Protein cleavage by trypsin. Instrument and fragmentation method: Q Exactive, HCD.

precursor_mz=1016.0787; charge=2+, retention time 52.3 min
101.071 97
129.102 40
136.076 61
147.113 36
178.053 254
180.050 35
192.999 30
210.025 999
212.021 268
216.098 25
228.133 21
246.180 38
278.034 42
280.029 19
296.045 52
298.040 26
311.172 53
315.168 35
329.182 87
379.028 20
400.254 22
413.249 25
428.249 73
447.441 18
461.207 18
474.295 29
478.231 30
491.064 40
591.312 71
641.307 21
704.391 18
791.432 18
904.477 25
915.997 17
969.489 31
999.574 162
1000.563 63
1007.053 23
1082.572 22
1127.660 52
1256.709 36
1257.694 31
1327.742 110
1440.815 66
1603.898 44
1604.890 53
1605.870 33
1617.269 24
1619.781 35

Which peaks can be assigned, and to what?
{"999.574": "y(9)", "1327.742": "y(12)", "101.071": "immonium Q", "329.182": "b(3)", "428.249": "b(4)", "591.312": "b(5)", "1440.815": "y(13)", "136.076": "immonium Y", "1604.890": "y(14) 13C", "311.172": "b(3)-H2O", "1127.660": "y(10)", "1603.898": "y(14)", "129.102": "y(1)-H2O", "246.180": "y(2)", "147.113": "y(1)", "1256.709": "y(11)", "315.168": "internal SQV", "478.231": "internal SQVY", "474.295": "y(4)", "904.477": "b(8)", "1007.053": "precursor-H2O++", "400.254": "a(4)", "704.391": "b(6)", "915.997": "y(16)++"}

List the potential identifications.
LSQVYIAEKPLSIDDIVK 90%

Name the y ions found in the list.
y1, y2, y4, y9, y10, y11, y12, y13, y14 and y16.

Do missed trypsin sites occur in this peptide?
Missed sites: 0.

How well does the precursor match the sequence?
The theoretical value, m/z 1016.0723, yields a relative error of +6.3 ppm.